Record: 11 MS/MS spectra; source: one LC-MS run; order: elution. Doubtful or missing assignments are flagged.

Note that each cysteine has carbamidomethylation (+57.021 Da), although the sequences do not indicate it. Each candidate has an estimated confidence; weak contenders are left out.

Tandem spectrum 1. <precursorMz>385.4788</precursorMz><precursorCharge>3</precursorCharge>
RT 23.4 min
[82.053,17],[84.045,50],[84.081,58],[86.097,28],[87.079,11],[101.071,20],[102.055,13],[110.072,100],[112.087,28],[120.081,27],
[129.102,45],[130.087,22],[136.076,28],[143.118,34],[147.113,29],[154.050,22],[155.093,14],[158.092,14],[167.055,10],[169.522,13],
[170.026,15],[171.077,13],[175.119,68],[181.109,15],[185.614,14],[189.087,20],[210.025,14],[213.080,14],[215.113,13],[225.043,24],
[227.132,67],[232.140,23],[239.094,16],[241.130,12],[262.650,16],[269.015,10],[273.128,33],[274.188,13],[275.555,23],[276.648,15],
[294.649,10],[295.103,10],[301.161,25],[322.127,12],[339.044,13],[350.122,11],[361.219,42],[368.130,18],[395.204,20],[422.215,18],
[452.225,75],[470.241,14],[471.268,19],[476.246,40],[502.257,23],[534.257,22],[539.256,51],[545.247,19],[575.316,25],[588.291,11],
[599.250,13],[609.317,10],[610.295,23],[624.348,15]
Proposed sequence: none found
Several fragments fit a peptide of similar m/z: SGRPM(+15.99)ASGYGR, charge 3, m/z 385.52; its peaks: y_1 (175.119) | y_2 (232.140) | b_3 (301.161) | y_3 (395.204) | y_4 (452.225) | y_5 (539.256) | b_5 (545.247) | y_6 (610.295)

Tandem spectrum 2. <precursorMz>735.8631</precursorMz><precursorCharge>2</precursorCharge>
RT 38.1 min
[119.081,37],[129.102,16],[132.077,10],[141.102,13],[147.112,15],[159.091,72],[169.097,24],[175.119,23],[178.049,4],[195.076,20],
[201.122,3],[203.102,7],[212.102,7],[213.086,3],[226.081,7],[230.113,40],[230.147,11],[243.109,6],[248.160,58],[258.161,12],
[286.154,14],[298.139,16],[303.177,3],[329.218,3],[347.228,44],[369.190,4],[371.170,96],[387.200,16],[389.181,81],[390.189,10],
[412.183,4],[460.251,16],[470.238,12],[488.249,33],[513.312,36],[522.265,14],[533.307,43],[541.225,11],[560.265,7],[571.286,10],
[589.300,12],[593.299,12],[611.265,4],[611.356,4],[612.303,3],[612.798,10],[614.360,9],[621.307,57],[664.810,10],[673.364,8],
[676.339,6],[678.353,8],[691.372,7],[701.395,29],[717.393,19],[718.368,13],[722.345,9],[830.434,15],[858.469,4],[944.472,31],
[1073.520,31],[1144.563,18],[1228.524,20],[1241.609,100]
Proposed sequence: TQPAENESTPIQR (0.99)
Modifications: none
Elemental formula: C60H99N19O24
Calculated monoisotopic mass: 1469.7110 Da
Cleavages seen: 10 of 12
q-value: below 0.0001
Organism: Mus musculus
Peak labels: y_1 (175.119) | b_2-H2O (212.102) | b_2-NH3 (213.086) | b_2 (230.113) | int PAE (298.139) | y_2 (303.177) | int PAEN (412.183) | y_4 (513.312) | int PAENE (541.225) | y_11-H2O++ (612.303) | y_11-NH3++ (612.798) | y_5 (614.360) | y_11++ (621.307) | y_12-H2O++ (676.339) | y_6 (701.395) | y_7 (830.434) | y_8 (944.472) | y_9 (1073.520) | y_10 (1144.563) | y_11 (1241.609)

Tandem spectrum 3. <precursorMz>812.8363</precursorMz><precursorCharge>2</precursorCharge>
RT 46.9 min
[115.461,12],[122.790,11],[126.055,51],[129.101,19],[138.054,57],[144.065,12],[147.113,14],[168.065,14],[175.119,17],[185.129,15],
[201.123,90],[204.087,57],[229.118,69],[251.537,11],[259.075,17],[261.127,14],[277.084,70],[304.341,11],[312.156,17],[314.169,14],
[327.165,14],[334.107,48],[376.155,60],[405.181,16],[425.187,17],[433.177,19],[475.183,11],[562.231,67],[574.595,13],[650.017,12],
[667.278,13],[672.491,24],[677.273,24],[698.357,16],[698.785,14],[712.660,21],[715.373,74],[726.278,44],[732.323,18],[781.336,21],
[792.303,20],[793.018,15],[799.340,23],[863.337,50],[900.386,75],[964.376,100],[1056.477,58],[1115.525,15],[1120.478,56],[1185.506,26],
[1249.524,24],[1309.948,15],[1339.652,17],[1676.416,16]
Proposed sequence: DIM(+15.99)EGVTADDHM(+15.99)MK (0.60); or DIM(+15.99)EGVTADDHMM(+15.99)K (0.40)
These differ only in where the modification sits.
Peak labels (best match): y_1-H2O (129.101) | y_1 (147.113) | a_2 (201.123) | b_2 (229.118) | y_2-NH3 (261.127) | b_3-CH4SO (312.156) | int M(+15.99)EG (334.107) | b_3 (376.155) | y_3 (425.187) | int M(+15.99)EGV (433.177) | y_5 (677.273) | y_12++ (698.785) | y_6 (792.303) | y_7-CH4SO (799.340) | y_7 (863.337) | y_8-CH4SO (900.386) | y_8 (964.376) | y_10-CH4SO (1056.477) | y_10 (1120.478) | y_11 (1249.524)

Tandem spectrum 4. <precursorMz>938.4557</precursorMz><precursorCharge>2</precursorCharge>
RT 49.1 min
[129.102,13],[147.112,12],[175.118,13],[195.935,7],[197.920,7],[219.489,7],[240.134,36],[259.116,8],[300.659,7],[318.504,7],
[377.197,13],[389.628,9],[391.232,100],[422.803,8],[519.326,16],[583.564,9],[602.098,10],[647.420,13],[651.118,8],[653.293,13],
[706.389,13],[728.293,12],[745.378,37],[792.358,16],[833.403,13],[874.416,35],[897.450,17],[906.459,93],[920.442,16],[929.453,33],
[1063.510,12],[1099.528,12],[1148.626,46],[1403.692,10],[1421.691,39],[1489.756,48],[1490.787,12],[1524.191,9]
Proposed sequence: (-17.03)-QKM(+15.99)PEDGLSEDKKPFK (0.90)
Modifications: cyclisation to pyroglutamate on the N-terminus and oxidation on M3
Elemental formula: C82H130N20O28S
Calculated monoisotopic mass: 1874.9084 Da
Cleavages seen: 7 of 15
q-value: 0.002
Organism: Mus musculus
Peak labels: y_1-H2O (129.102) | y_1 (147.112) | b_2 (240.134) | y_3 (391.232) | y_4 (519.326) | y_5 (647.420) | b_6 (728.293) | y_13++ (745.378) | p-CH4SO++ (906.459) | p-H2O++ (929.453) | y_10 (1148.626) | b_13-CH4SO (1421.691) | y_13 (1489.756)

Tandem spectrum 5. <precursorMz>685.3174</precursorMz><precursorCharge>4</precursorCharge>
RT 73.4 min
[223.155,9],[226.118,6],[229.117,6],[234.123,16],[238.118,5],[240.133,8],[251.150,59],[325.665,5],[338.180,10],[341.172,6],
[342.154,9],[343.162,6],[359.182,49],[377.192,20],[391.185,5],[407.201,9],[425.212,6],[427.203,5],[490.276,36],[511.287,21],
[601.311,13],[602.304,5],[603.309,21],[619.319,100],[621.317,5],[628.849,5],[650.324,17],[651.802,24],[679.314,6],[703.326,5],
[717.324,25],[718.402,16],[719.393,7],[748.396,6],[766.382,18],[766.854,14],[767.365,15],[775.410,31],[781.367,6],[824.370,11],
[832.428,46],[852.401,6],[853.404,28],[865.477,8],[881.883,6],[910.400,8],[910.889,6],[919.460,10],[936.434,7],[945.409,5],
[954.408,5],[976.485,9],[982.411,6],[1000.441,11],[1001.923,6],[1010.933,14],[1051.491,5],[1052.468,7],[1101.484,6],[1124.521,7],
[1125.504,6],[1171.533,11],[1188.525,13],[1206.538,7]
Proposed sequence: LHSSPQMAAQHNMVDDGSGGVEIW(+15.99)R (0.99)
Modifications: oxidation on W24
Elemental formula: C114H176N36O39S2
Calculated monoisotopic mass: 2737.2337 Da
Cleavages seen: 19 of 24
Organism: Mus musculus
Peak labels: a_2 (223.155) | int PQ (226.118) | int VE (229.117) | b_2 (251.150) | b_6++ (325.665) | b_3 (338.180) | int GGVE (343.162) | y_2-H2O (359.182) | y_2 (377.192) | b_7++ (391.185) | b_4-H2O (407.201) | b_4 (425.212) | y_3 (490.276) | y_4-H2O (601.311) | y_4 (619.319) | b_6 (650.324) | b_12++ (651.802) | b_13++ (717.324) | b_14++ (766.854) | y_6 (775.410) | b_7 (781.367) | b_15++ (824.370) | y_7 (832.428) | b_8 (852.401) | b_16++ (881.883) | b_17++ (910.400) | y_8 (919.460) | b_18-NH3++ (945.409) | y_9 (976.485) | b_19++ (982.411) | b_20-H2O++ (1001.923) | b_20++ (1010.933) | b_10 (1051.491) | b_11-NH3 (1171.533) | y_11-H2O (1188.525) | y_11 (1206.538)
Looks chimeric with: KEPGVPASVSTM(+15.99)SYGELER, charge 3, m/z 685.00; its peaks: b_5 (511.287) | y_5 (603.309) | y_7 (853.404) | b_9 (865.477) | y_8 (1000.441) | y_9 (1101.484)

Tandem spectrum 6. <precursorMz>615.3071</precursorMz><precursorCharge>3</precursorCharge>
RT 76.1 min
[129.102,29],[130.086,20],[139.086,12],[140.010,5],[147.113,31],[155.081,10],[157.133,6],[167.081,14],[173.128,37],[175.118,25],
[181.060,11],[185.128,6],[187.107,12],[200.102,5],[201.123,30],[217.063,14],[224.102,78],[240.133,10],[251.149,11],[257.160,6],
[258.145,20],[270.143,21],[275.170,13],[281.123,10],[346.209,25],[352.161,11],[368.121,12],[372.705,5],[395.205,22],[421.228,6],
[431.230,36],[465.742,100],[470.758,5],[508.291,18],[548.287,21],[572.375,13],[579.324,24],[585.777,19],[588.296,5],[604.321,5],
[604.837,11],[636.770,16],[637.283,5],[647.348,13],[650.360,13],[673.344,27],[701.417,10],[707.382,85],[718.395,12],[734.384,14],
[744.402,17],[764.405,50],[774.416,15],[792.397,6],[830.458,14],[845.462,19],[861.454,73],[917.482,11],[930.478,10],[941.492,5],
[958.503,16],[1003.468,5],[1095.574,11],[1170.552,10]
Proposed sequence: M(+15.99)NM(+15.99)NILHQEELIAQK (0.99)
Modifications: oxidation on M1 and oxidation on M3
Elemental formula: C77H130N22O26S2
Calculated monoisotopic mass: 1842.8968 Da
Cleavages seen: 10 of 14
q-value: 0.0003
Organism: Mus musculus
Peak labels: y_1-H2O (129.102) | y_1-NH3 (130.086) | y_1 (147.113) | y_2-H2O (257.160) | y_2-NH3 (258.145) | y_2 (275.170) | y_3 (346.209) | y_8-H2O++ (470.758) | y_9++ (548.287) | y_5 (572.375) | y_10++ (604.837) | b_10++ (636.770) | y_6 (701.417) | y_12++ (718.395) | y_7 (830.458) | y_8-NH3 (941.492) | y_8 (958.503) | y_9 (1095.574)

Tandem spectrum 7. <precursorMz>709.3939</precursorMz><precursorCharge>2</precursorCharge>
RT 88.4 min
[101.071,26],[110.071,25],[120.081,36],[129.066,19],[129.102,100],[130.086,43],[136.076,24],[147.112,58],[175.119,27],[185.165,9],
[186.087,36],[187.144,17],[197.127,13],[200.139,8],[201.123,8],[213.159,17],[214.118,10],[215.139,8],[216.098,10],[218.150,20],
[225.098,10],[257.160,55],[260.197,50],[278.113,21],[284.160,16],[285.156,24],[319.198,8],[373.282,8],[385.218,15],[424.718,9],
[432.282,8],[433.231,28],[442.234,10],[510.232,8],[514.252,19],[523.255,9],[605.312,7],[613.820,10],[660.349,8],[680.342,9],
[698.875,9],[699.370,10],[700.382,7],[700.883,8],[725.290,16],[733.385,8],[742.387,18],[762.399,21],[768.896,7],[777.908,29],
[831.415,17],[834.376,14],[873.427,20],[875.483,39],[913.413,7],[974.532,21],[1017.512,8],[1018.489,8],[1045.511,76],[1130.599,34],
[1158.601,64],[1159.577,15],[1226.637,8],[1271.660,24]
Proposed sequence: RLDLTNCTAILK (0.90)
Modifications: only the fixed ones
Elemental formula: C60H108N18O19S
Calculated monoisotopic mass: 1416.7759 Da
Cleavages seen: 5 of 11
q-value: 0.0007
Peak labels: y_1-H2O (129.102) | y_1-NH3 (130.086) | y_1 (147.112) | y_2 (260.197) | y_3 (373.282) | b_3 (385.218) | b_9-H2O++ (514.252) | b_9++ (523.255) | p-H2O++ (700.382) | p-NH3++ (700.883) | b_7 (873.427) | a_9 (1017.512) | b_9 (1045.511) | y_10-H2O (1130.599) | b_10 (1158.601) | b_11 (1271.660)

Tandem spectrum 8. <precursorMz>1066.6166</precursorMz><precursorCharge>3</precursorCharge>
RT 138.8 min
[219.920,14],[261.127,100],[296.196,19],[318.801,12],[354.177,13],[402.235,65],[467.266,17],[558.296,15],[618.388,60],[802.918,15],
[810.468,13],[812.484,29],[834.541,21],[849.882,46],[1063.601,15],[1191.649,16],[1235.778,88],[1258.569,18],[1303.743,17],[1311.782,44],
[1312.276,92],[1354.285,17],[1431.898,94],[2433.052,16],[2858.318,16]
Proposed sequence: IM(+15.99)LTTPQQIQLNQLQPVPVVKPTVLPGTK (0.60)
Peak labels: b_2 (261.127) | int VPV (296.196) | int PQQ (354.177) | y_4 (402.235) | b_5-H2O (558.296) | y_12++ (618.388) | y_8 (812.484) | y_12 (1235.778) | y_24++ (1311.782) | y_24++ isotope (1312.276) | y_14 (1431.898)

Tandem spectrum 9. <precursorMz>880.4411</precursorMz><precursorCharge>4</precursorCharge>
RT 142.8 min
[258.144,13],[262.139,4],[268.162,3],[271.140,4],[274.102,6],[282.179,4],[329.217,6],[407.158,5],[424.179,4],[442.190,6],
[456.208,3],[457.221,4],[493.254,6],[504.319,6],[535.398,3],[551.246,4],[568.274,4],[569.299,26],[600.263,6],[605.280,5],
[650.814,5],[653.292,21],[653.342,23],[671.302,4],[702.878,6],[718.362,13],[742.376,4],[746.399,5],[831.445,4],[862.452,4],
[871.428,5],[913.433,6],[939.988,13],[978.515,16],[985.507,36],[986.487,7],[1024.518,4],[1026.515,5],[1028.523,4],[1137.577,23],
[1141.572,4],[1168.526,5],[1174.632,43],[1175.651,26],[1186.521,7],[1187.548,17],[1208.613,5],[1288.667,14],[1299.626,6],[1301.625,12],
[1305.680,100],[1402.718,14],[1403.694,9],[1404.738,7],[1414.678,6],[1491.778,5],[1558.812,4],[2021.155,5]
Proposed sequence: GDTPASAASTGAAQIISAAGDTLSVPAPAVQHEDTIK (0.90)
Modifications: none
Elemental formula: C149H244N42O56
Calculated monoisotopic mass: 3517.7536 Da
Cleavages seen: 12 of 36
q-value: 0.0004
Organism: Mus musculus
Peak labels: int AAQ (271.140) | b_3 (274.102) | b_5-H2O (424.179) | b_5 (442.190) | y_10++ (569.299) | b_7 (600.263) | b_8-H2O (653.292) | y_12++ (653.342) | b_8 (671.302) | y_13++ (702.878) | y_6 (742.376) | y_14++ (746.399) | y_32+++ (1026.515) | y_10 (1137.577) | b_14-H2O (1168.526) | b_14 (1186.521) | y_11 (1208.613) | y_12-NH3 (1288.667) | b_15 (1299.626) | y_12 (1305.680) | y_13 (1404.738) | y_14 (1491.778)

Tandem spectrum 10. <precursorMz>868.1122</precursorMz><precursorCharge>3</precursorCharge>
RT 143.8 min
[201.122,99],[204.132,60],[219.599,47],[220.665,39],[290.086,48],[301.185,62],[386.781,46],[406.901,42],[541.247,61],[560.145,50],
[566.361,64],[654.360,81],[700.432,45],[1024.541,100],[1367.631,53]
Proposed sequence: (-17.03)-QNGMKEPEALDLGVLGEALPQQPGK (0.60)
Peak labels: y_2 (204.132) | y_3 (301.185) | b_10++ (541.247) | y_6 (654.360) | y_10 (1024.541)

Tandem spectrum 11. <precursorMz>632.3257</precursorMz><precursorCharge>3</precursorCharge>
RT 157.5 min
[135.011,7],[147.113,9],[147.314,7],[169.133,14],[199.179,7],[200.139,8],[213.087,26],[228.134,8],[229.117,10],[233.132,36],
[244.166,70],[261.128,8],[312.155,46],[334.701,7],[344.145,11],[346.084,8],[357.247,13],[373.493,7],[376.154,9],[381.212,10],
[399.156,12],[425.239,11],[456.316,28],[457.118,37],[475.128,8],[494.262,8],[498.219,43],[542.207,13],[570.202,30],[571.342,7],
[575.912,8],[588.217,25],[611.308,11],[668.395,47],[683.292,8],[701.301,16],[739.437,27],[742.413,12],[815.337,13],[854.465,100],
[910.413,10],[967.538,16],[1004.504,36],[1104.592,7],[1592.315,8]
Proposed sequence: EDDDLLNLIDAPDVLPK (0.99)
Modifications: none
Elemental formula: C83H135N19O31
Calculated monoisotopic mass: 1893.9571 Da
Cleavages seen: 13 of 16
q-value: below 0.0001
Organism: Mus musculus
Peak labels: y_1 (147.113) | int LN-CO (200.139) | int PD (213.087) | int LN (228.134) | int DL (229.117) | y_2 (244.166) | int PDV (312.155) | y_6++ (334.701) | int DDL (344.145) | int DDD (346.084) | y_3 (357.247) | int PDVL (425.239) | y_4 (456.316) | b_4-H2O (457.118) | b_4 (475.128) | b_5-H2O (570.202) | y_5 (571.342) | b_5 (588.217) | y_6 (668.395) | b_6-H2O (683.292) | b_6 (701.301) | y_7 (739.437) | b_7 (815.337) | y_8 (854.465) | b_8-H2O (910.413) | y_9 (967.538)
Looks chimeric with: M(+15.99)LDFFTIFSK, charge 2, m/z 632.82; its peaks: b_2 (261.128) | b_3 (376.154) | y_3 (381.212) | y_6 (742.413) | y_8 (1004.504)

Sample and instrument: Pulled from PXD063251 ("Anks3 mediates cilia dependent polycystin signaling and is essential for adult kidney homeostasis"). Sample source (organism): Mus musculus. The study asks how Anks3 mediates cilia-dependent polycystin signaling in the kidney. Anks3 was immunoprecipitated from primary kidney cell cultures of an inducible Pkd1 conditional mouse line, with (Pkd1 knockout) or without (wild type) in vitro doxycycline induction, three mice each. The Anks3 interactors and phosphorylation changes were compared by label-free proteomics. Conditions of this sample: strain: Pkd1 flox/flox; Pax8rtTA; TetOCre; material: primary kidney cell culture; extract: anti-Anks3 immunoprecipitate, 75 kDa gel band. Proteins were proteolysed with trypsin. Data acquired on Q Exactive Plus.